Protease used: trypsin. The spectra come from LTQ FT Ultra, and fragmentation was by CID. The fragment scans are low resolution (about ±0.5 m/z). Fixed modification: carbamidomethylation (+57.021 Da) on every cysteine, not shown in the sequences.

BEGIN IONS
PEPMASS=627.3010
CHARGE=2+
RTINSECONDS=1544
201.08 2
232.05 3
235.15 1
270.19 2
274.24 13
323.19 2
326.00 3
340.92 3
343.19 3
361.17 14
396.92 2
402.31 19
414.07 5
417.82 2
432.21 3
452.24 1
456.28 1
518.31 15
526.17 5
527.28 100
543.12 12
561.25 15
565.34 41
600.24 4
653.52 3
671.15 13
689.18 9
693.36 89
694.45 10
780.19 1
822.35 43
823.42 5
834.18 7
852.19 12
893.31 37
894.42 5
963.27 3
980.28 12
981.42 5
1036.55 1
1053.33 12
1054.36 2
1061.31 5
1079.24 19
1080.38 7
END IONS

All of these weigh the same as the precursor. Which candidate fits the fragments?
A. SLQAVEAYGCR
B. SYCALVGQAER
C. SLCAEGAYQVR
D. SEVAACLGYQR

Selected: C, SLCAEGAYQVR. Ion matches (b and y): 4 for A, 2 for B, 16 for C and 1 for D.

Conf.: 0.99
Assignments: {"201.08": "b2", "274.24": "y2", "343.19": "b3-H2O", "361.17": "b3", "402.31": "y3", "414.07": "b4-H2O", "432.21": "b4", "518.31": "y9-H2O++", "527.28": "y9++", "543.12": "b5-H2O", "561.25": "b5", "565.34": "y4", "600.24": "b6-H2O", "671.15": "b7-H2O", "689.18": "b7", "693.36": "y6", "694.45": "y6 M+1", "822.35": "y7", "823.42": "y7 M+1", "834.18": "b8-H2O", "852.19": "b8", "893.31": "y8", "894.42": "y8 M+1", "963.27": "b9-NH3", "980.28": "b9", "981.42": "b9 M+1", "1053.33": "y9", "1054.36": "y9 M+1", "1061.31": "b10-H2O", "1079.24": "b10", "1080.38": "b10 M+1"}